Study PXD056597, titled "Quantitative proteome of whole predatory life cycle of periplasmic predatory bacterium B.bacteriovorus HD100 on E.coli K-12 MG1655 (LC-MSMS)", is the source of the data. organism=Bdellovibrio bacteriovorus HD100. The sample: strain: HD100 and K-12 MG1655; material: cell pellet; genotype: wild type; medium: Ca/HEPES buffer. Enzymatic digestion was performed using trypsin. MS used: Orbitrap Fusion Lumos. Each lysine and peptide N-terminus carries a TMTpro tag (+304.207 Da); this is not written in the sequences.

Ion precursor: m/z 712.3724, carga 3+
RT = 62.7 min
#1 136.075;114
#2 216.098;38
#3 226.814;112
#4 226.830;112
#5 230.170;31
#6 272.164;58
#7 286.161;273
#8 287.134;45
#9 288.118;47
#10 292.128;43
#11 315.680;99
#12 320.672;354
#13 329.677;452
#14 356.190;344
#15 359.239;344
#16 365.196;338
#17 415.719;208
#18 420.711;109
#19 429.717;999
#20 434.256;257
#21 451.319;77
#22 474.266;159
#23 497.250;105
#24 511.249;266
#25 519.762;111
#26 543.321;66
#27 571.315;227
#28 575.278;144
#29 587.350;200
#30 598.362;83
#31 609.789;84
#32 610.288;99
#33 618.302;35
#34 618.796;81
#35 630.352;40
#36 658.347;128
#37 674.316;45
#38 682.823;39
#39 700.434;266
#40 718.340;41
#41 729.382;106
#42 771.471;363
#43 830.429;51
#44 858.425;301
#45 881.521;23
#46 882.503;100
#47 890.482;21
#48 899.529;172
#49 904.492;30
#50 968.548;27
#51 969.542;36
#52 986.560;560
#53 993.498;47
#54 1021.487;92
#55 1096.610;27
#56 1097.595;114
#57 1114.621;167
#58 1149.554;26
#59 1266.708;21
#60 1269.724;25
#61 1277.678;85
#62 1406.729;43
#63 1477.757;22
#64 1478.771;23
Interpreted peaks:
359.24 → y3 +LAR
474.27 → y4 +D
587.35 → y5 +I
700.43 → y6 +L
771.47 → y7 +A
899.53 → y8 +Q
986.56 → y9 +S
1114.62 → y10 +Q
1277.68 → y11 +Y
1406.73 → y12 +E
1477.76 → y13 +A
434.26 → b1 +E
571.32 → b2 +H
286.16 → b2^2
658.35 → b3 +S
329.68 → b3^2
729.38 → b4 +A
365.20 → b4^2
858.43 → b5 +E
429.72 → b5^2
1021.49 → b6 +Y
511.25 → b6^2
1149.55 → b7 +Q
575.28 → b7^2
618.80 → b8^2 +S
682.82 → b9^2 +Q
718.34 → b10^2 +A
881.52 → y8-H2O
882.50 → y8-NH3
968.55 → y9-H2O
969.54 → y9-NH3
1096.61 → y10-H2O
1097.60 → y10-NH3
320.67 → b3-H2O^2
356.19 → b4-H2O^2
420.71 → b5-H2O^2
609.79 → b8-H2O^2
674.32 → b9-NH3^2
543.32 → a2
630.35 → a3
830.43 → a5
993.50 → a6
216.10 → QS internal
287.13 → SQA internal
288.12 → SAE internal
292.13 → YQ internal
136.08 → immonium Y
610.29 → b8-H2O^2 M+1
1478.77 → y13 M+1
Possible peptides: {"EHSAEYQSQALIDLAR": "99%"}
Modified residues: only the fixed ones
Theoretical neutral mass: 2134.0979 Da
Error: -1.2 ppm
Intensity explained: 88%
Cleavages seen: 13 of 15
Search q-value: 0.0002
Species: Bdellovibrio bacteriovorus
Precursor neutral mass: 2134.095 Da